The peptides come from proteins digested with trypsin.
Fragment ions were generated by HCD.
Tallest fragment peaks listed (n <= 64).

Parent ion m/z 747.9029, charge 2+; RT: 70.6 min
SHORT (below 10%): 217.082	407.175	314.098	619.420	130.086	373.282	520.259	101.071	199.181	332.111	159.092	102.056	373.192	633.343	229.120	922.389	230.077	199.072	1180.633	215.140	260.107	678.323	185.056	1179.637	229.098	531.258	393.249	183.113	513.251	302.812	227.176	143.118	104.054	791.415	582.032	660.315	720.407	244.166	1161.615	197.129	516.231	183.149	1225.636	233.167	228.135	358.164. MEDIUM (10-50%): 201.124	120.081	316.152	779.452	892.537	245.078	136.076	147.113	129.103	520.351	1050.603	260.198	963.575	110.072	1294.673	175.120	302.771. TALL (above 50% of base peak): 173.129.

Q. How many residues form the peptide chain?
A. The peptide has 13 residues.

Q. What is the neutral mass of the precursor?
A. Using (m/z − 1.00728) × 2, the mass is 1493.791 Da.

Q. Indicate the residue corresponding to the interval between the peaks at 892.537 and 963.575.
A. It works out to 71.038, which fits alanine (A) (residue mass 71.037).

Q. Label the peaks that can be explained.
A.
147.113 → y1+
260.198 → y2+
373.282 → y3+
520.351 → y4+
619.420 → y5+
779.452 → y6+
892.537 → y7+
963.575 → y8+
1050.603 → y9+
1294.673 → y11+
201.124 → b2+
316.152 → b3+
129.103 → y1-H2O+
130.086 → y1-NH3+
183.113 → b2-H2O+
173.129 → a2+
199.072 → internal ES-H2O
199.181 → internal IL-CO
217.082 → internal ES
227.176 → internal IL
229.120 → internal LD
245.078 → internal DE
260.107 → internal C[+57.0215]V
314.098 → internal DES-H2O
332.111 → internal DES
358.164 → internal LDE
373.192 → internal LC[+57.0215]V
407.175 → internal C[+57.0215]VF
520.259 → internal LC[+57.0215]VF
102.056 → imm. E
120.081 → imm. F

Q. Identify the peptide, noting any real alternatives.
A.
1. SLDESALC[+57.0215]VFILK, secure, 99%

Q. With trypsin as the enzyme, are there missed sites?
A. There are none.